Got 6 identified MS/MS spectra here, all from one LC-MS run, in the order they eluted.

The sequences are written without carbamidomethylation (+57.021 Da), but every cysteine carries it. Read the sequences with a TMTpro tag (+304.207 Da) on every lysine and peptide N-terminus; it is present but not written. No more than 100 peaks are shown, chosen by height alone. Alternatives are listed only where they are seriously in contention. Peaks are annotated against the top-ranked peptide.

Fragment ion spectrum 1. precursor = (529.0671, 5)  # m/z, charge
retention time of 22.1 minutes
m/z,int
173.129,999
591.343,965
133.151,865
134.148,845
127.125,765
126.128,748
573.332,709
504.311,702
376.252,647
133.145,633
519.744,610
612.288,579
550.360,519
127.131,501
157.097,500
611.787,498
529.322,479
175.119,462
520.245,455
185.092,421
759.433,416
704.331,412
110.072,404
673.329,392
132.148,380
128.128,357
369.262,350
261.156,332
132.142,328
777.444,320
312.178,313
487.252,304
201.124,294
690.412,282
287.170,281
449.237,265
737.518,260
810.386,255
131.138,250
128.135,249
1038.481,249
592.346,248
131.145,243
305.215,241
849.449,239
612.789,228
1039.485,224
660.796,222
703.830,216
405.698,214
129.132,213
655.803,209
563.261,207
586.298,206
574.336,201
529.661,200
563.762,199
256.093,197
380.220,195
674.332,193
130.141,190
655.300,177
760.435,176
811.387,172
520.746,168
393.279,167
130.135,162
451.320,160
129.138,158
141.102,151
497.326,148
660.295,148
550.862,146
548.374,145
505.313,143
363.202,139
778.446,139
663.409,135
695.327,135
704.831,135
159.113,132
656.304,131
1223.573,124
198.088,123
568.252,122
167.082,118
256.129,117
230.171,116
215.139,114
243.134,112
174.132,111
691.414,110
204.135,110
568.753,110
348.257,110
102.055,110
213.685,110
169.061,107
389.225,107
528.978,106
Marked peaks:
173.129: internal SL-CO
591.343: b3
133.151: reporter ion
134.148: reporter ion
127.125: reporter ion
126.128: reporter ion
573.332: b3-H2O
504.311: b2
376.252: b1
133.145: reporter ion
519.744: y8++
612.288: y10++ isotope
127.131: reporter ion
157.097: internal PS-CO
611.787: y10++
175.119: y1
520.245: y8++ isotope
185.092: internal PS
759.433: b5-H2O
704.331: y12++ isotope
110.072: imm H
673.329: y5
132.148: reporter ion
128.128: reporter ion
132.142: reporter ion
777.444: b5
312.178: y2
201.124: internal SL
690.412: b4
449.237: y3
810.386: y6
131.138: reporter ion
128.135: reporter ion
1038.481: y8
592.346: b3 isotope
131.145: reporter ion
305.215: intact tag
612.789: y10++ 2nd isotope
1039.485: y8 isotope
703.830: y12++
405.698: y6++
129.132: reporter ion
655.803: y11++ isotope
563.261: y9++
586.298: y4
574.336: b3-H2O isotope
563.762: y9++ isotope
674.332: y5 isotope
130.141: reporter ion
655.300: y11++
760.435: b5-H2O isotope
811.387: y6 isotope
520.746: y8++ 2nd isotope
130.135: reporter ion
129.138: reporter ion
505.313: b2 isotope
778.446: b5 isotope
704.831: y12++ 2nd isotope
656.304: y11++ 2nd isotope
167.082: internal PS-H2O
256.129: internal SAP
215.139: internal LE-CO
243.134: internal LE
174.132: internal SL-CO isotope
691.414: b4 isotope
348.257: a1
102.055: imm E
Proposed peptides: {"AQSVSLEGSAPSPSPMHSHHHR via the M+1 peak": 0.99}
Chemical formula: C105[13C]7H175N35[15N]2O35S
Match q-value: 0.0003
From protein: RAS guanyl-releasing protein 2 (RASGRP2, Q7LDG7)

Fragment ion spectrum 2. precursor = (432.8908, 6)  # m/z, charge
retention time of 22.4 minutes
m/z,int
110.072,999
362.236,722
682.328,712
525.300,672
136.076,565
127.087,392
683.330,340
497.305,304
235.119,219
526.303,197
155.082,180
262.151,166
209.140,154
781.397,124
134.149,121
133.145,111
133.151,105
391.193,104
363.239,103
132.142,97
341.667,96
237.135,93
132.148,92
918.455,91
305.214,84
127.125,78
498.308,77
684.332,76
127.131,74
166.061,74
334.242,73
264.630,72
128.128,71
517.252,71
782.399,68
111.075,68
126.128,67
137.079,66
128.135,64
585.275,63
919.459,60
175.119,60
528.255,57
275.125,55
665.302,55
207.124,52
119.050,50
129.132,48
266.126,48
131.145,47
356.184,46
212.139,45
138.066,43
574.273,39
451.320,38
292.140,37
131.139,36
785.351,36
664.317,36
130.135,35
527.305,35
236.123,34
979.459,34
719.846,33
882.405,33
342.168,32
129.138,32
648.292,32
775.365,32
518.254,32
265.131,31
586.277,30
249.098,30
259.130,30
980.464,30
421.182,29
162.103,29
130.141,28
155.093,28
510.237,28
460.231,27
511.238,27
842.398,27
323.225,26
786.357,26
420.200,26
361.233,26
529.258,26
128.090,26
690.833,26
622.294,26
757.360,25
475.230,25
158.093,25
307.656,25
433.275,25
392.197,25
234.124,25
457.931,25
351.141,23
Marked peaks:
110.072: imm H
362.236: b1
682.328: y6
525.300: b2
136.076: imm Y
127.087: internal GP-CO
683.330: y6 isotope
497.305: a2
235.119: internal PH
526.303: b2 isotope
155.082: internal GP
262.151: y2
209.140: internal HV-CO
781.397: y7
134.149: reporter ion
133.145: reporter ion
133.151: reporter ion
391.193: y3
363.239: b1 isotope
132.142: reporter ion
341.667: y6++
237.135: internal HV
132.148: reporter ion
918.455: y8
305.214: intact tag
127.125: reporter ion
498.308: a2 isotope
684.332: y6 2nd isotope
127.131: reporter ion
334.242: a1
264.630: y4++
128.128: reporter ion
517.252: internal PPHQG
782.399: y7 isotope
111.075: imm H isotope
126.128: reporter ion
137.079: imm Y isotope
128.135: reporter ion
585.275: y5
919.459: y8 isotope
175.119: y1
528.255: y4
275.125: internal HH
665.302: y6-NH3
207.124: internal PH-CO
129.132: reporter ion
266.126: internal HQ
131.145: reporter ion
292.140: internal PGH
131.139: reporter ion
664.317: y6-H2O
130.135: reporter ion
527.305: b2 2nd isotope
236.123: internal PH isotope
342.168: y6++ isotope
129.138: reporter ion
518.254: internal PPHQG isotope
265.131: y4++ isotope
586.277: y5 isotope
421.182: internal PGHE
130.141: reporter ion
510.237: y4-H2O
460.231: internal PPHQ
511.238: y4-H2O isotope
420.200: internal PHQG
529.258: y4 isotope
128.090: internal GP-CO isotope
690.833: y12++
158.093: y1-NH3
392.197: y3 isotope
Proposed peptides: {"GYLGPPHQGPPMHHVPGHESR via the M+1 peak": 0.99}
Chemical formula: C109[13C]7H172N34[15N]2O30S
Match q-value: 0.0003
From protein: Cleavage stimulation factor subunit 2 (CSTF2, P33240)

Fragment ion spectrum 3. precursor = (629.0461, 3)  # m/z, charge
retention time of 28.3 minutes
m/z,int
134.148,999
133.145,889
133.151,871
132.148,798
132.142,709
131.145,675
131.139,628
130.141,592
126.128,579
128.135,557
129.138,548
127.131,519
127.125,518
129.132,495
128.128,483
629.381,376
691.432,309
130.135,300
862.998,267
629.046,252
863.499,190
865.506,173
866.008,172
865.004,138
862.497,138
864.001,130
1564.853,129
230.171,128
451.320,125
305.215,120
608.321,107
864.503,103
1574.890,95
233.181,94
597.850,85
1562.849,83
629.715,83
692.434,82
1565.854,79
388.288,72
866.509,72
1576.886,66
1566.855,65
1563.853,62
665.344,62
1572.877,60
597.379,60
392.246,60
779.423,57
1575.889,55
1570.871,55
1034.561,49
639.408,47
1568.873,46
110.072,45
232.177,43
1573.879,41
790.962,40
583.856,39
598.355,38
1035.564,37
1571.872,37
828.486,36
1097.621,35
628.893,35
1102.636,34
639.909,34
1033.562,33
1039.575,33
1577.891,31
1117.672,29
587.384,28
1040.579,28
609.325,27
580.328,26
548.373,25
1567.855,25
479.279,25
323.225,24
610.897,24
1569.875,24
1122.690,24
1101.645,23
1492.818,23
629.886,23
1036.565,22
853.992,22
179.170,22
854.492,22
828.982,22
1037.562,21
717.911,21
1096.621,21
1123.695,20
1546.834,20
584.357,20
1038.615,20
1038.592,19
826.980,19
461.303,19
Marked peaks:
134.148: reporter ion
133.145: reporter ion
133.151: reporter ion
132.148: reporter ion
132.142: reporter ion
131.145: reporter ion
131.139: reporter ion
130.141: reporter ion
126.128: reporter ion
128.135: reporter ion
129.138: reporter ion
127.131: reporter ion
127.125: reporter ion
129.132: reporter ion
128.128: reporter ion
629.381: precursor+++ isotope
691.432: y3
130.135: reporter ion
629.046: precursor+++
451.320: y1
305.215: intact tag
608.321: b3
597.850: b6++
629.715: precursor+++ 2nd isotope
692.434: y3 isotope
665.344: b4
392.246: b1
639.408: y6++
598.355: b6++ isotope
639.909: y6++ isotope
587.384: internal GPK
609.325: b3 isotope
580.328: a3
479.279: b2
610.897: y5++
717.911: b8++
Proposed peptides: {"SSEGPKPE[Methyl]K": 0.90}
Chemical formula: C65[13C]21H144N14[15N]6O25
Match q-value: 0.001
From protein: Protein PRRC2C (PRRC2C, Q9Y520)

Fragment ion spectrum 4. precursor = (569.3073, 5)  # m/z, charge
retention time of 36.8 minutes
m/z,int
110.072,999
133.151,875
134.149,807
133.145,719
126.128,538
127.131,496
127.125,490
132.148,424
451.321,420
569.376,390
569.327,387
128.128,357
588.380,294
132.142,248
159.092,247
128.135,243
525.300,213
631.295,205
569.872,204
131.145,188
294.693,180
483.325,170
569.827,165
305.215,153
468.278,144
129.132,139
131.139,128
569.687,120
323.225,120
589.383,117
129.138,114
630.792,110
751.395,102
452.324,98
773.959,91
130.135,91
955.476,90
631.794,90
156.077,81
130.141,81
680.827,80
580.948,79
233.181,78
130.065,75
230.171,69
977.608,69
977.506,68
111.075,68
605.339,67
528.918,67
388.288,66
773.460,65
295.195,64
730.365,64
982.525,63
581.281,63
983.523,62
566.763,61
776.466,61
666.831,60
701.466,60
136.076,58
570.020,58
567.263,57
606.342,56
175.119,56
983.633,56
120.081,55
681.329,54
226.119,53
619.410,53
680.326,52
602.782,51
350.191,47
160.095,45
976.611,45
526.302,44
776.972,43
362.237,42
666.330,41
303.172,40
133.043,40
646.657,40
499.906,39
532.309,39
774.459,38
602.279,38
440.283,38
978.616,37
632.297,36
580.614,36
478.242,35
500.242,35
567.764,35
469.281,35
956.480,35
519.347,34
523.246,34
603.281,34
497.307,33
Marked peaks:
110.072: imm H
133.151: reporter ion
134.149: reporter ion
133.145: reporter ion
126.128: reporter ion
127.131: reporter ion
127.125: reporter ion
132.148: reporter ion
451.321: y1
128.128: reporter ion
588.380: y2
132.142: reporter ion
159.092: imm W
128.135: reporter ion
631.295: b8++ isotope
131.145: reporter ion
294.693: y2++
305.215: intact tag
468.278: b1
129.132: reporter ion
131.139: reporter ion
589.383: y2 isotope
129.138: reporter ion
630.792: b8++
452.324: y1 isotope
130.135: reporter ion
631.794: b8++ 2nd isotope
130.141: reporter ion
680.827: b9++ isotope
580.948: b13+++ isotope
111.075: imm H isotope
605.339: b2
295.195: y2++ isotope
581.281: b13+++ 2nd isotope
566.763: b6++
701.466: y3
136.076: imm Y
567.263: b6++ isotope
606.342: b2 isotope
681.329: b9++ 2nd isotope
680.326: b9++
602.782: b7++ isotope
160.095: imm W isotope
303.172: b2++
133.043: imm C(cam)
602.279: b7++
440.283: a1
632.297: b8++ 3rd isotope
580.614: b13+++
567.764: b6++ 2nd isotope
469.281: b1 isotope
603.281: b7++ 2nd isotope
Proposed peptides: {"YHCTHEAGVHSVGLTWIHK via the M+2 peak": 0.99}
Chemical formula: C116[13C]14H196N32[15N]4O33S
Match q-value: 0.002
From protein: Nuclear pore complex protein Nup88 (NUP88, Q99567)

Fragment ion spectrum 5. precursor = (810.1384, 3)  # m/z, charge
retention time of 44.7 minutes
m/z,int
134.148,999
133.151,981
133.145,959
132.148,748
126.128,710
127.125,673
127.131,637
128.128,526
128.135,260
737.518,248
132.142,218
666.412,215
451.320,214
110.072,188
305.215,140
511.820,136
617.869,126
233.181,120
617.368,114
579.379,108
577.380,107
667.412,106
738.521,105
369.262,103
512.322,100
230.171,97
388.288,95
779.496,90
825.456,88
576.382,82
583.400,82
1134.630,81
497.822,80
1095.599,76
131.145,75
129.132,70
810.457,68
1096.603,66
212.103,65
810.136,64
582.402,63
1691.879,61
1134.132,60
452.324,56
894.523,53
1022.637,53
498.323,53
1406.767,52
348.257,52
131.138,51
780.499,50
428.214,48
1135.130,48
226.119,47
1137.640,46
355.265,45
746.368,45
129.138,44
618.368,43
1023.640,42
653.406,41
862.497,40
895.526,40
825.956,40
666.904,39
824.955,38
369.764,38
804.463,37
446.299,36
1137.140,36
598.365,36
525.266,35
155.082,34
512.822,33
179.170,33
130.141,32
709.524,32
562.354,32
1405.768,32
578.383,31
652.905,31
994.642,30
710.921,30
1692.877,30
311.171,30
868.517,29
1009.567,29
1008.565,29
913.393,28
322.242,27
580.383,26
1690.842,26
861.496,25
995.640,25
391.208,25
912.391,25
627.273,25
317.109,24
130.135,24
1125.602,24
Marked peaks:
134.148: reporter ion
133.151: reporter ion
133.145: reporter ion
132.148: reporter ion
126.128: reporter ion
127.125: reporter ion
127.131: reporter ion
128.128: reporter ion
128.135: reporter ion
737.518: b1
132.142: reporter ion
666.412: y3
451.320: y1
305.215: intact tag
511.820: b4++
617.869: b6++ isotope
617.368: b6++
579.379: y2
667.412: y3 isotope
738.521: b1 isotope
369.262: b1++
512.322: b4++ isotope
779.496: y4
825.456: b10++ isotope
1095.599: y7
131.145: reporter ion
129.132: reporter ion
1096.603: y7 isotope
452.324: y1 isotope
894.523: y5
1022.637: b4
1406.767: y10 isotope
131.138: reporter ion
780.499: y4 isotope
129.138: reporter ion
618.368: b6++ 2nd isotope
1023.640: b4 isotope
895.526: y5 isotope
825.956: b10++ 2nd isotope
666.904: b7++
824.955: b10++
369.764: b1++ isotope
446.299: b3++
512.822: b4++ 2nd isotope
130.141: reporter ion
709.524: a1
562.354: y2-NH3
1405.768: y10
994.642: a4
311.171: internal PNV
1009.567: y6 isotope
1008.565: y6
580.383: y2 isotope
995.640: a4 isotope
627.273: internal PNVSND
317.109: internal SND
130.135: reporter ion
Proposed peptides: {"KPGMPNVSNDLSQK via the M+1 peak": 0.85, "KPGMPNVSN[Deamidated]DLSQK": 0.10}
The 1 Da shift has two readings: isotope or deamidation.
Chemical formula: C87[13C]21H182N22[15N]6O31S
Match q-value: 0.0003
From protein: Histone acetyltransferase p300 (EP300, Q09472)

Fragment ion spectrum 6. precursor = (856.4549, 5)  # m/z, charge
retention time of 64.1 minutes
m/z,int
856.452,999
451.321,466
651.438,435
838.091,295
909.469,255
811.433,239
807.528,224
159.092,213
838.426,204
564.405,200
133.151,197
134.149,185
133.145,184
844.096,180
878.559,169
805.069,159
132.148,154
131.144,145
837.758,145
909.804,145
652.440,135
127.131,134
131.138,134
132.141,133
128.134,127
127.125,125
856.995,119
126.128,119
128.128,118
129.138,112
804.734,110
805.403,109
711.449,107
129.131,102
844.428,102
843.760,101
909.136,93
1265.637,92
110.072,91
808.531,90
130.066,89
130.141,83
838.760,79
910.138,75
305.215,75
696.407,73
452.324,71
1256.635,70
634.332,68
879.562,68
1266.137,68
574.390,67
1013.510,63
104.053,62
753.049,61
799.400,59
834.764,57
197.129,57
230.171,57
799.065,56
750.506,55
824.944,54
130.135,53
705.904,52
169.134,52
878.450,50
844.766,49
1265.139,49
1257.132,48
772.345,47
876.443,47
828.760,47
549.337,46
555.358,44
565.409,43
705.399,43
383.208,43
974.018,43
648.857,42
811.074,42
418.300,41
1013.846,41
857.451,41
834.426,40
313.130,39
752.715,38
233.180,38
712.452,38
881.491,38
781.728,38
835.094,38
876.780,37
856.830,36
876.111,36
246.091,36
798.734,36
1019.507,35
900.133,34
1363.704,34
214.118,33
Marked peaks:
451.321: y1
651.438: y3
909.469: b23+++ isotope
807.528: y5
159.092: imm W
564.405: y2
133.151: reporter ion
134.149: reporter ion
133.145: reporter ion
844.096: b21+++ isotope
878.559: y6
132.148: reporter ion
131.144: reporter ion
909.804: b23+++ 2nd isotope
652.440: y3 isotope
127.131: reporter ion
131.138: reporter ion
132.141: reporter ion
128.134: reporter ion
127.125: reporter ion
126.128: reporter ion
128.128: reporter ion
129.138: reporter ion
711.449: b4
129.131: reporter ion
844.428: b21+++ 2nd isotope
843.760: b21+++
909.136: b23+++
1265.637: b21++ isotope
110.072: imm H
808.531: y5 isotope
130.141: reporter ion
910.138: b23+++ 3rd isotope
305.215: intact tag
452.324: y1 isotope
879.562: y6 isotope
1266.137: b21++ 2nd isotope
574.390: b3
104.053: imm M
753.049: b18+++ isotope
197.129: internal VP
750.506: y4
130.135: reporter ion
169.134: internal VP-CO
844.766: b21+++ 3rd isotope
1265.139: b21++
876.443: b22+++ isotope
565.409: y2 isotope
383.208: internal PVW
974.018: b15++
418.300: b1
752.715: b18+++
712.452: b4 isotope
781.728: b19+++
876.780: b22+++ 2nd isotope
876.111: b22+++
246.091: internal MN
214.118: internal NV
Proposed peptides: {"LGVHPLSCHGWVLGEHGDSSVPVWSGMNVAGVSLK via the M+1 peak": 0.98}
Chemical formula: C179[13C]14H300N48[15N]4O53S2
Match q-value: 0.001
From protein: L-lactate dehydrogenase A chain (LDHA, P00338)

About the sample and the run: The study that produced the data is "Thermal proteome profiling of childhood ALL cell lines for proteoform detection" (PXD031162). Sample species: Homo sapiens. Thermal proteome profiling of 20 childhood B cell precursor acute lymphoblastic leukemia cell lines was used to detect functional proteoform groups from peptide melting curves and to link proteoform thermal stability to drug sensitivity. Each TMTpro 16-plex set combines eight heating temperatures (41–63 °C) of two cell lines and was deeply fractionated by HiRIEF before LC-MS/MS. Cells heated 3 min at 8 temperatures (41–63 °C), freeze-thaw lysis, soluble fraction digested with Lys-C/trypsin, TMTpro 16-plex labeled (two cell lines per set), HiRIEF fractionation (pI 3-10), nanoLC C18 on Q Exactive HF, DDA top5 HCD. Sample details: material: cells; health: childhood B cell precursor acute lymphoblastic leukemia; extract: soluble protein after heat treatment; fraction: 55. Proteins were cut into peptides with trypsin. The peptide ions were fragmented by HCD; the mass spectrometer was Q Exactive HF.